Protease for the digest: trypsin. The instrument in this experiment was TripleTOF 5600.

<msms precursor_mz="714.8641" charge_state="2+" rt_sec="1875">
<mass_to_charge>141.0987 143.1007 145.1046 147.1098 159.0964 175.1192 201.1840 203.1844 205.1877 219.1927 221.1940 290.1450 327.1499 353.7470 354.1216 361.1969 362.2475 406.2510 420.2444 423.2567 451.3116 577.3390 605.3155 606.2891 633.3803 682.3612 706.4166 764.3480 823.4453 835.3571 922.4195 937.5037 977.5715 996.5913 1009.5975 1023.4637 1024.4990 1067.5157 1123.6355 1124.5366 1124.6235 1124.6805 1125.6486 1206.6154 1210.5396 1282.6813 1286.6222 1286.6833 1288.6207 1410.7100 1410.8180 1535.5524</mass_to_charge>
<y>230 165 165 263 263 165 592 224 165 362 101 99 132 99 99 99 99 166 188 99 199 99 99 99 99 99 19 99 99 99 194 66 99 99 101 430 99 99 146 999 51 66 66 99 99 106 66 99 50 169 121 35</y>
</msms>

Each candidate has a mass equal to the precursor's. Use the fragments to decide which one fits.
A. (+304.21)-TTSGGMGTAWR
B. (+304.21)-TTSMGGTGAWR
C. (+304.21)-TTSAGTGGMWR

Choose C, (+304.21)-TTSAGTGGMWR. The counts of b and y ions that match are 4 for A, 4 for B and 8 for C.

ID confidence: very high, 99%
What each peak is: 175.1192 = y1, 361.1969 = y2, 606.2891 = y5, 764.3480 = y7, 823.4453 = b6, 922.4195 = y9, 937.5037 = b8, 1023.4637 = y10